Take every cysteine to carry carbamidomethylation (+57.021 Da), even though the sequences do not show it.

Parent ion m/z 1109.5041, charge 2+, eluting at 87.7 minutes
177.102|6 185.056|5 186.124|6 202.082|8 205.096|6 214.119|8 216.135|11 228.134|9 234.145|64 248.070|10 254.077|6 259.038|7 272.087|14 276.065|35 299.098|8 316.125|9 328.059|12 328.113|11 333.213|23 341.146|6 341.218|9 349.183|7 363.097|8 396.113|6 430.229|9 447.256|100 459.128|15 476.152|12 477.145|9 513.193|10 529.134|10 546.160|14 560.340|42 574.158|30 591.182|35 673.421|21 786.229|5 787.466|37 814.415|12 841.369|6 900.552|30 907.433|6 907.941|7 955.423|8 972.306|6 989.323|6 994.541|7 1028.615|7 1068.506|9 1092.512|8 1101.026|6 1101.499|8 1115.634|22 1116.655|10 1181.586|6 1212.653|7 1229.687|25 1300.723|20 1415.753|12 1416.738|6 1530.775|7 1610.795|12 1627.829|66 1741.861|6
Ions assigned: 234.15 = y2 +SK; 333.21 = y3 +V; 447.26 = y4 +N; 560.34 = y5 +I; 673.42 = y6 +L; 787.47 = y7 +N; 900.55 = y8 +L; 1028.62 = y9 +Q; 1115.63 = y10 +S; 1229.69 = y11 +N; 1300.72 = y12 +A; 1415.75 = y13 +D; 1530.78 = y14 +D; 1627.83 = y15 +P; 814.42 = y15++; 1741.86 = y16 +N; 276.07 = b2 +DC; 363.10 = b3 +S; 591.18 = b5 +NN; 989.32 = b9; 216.14 = y2-H2O; 430.23 = y4-NH3; 1212.65 = y11-NH3; 1610.80 = y15-NH3; 459.13 = b4-H2O; 574.16 = b5-NH3; 786.23 = b7-NH3; 972.31 = b9-NH3; 248.07 = a2; 186.12 = internal-NV-CO; 202.08 = internal-SN; 214.12 = internal-NV; 228.13 = internal-LN; 316.13 = internal-SNN; 328.11 = internal-PDD; 341.22 = internal-LNL; 476.15 = internal-CSNN; 513.19 = internal-PDDAN
Suggested sequence: DCSNNPDDANSQLNLINVSK
Conf.: 0.99
Close rivals: none
Formula: C88H144N28O37S | Monoisotopic mass: 2216.9968 Da | Bonds covered: 17 of 19 | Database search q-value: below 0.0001 | Source protein: Talin (NEMVEDRAFT_v1g159935, A7RL15) | Location: 988-1007 | Species: Nematostella vectensis | Observed mass: 2216.994 Da | Order not shown by the fragments: D1-C2, S19-K20

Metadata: The analysed material came from Nematostella vectensis. For digestion, trypsin was used. Precursors were fragmented using HCD; instrument: Q Exactive.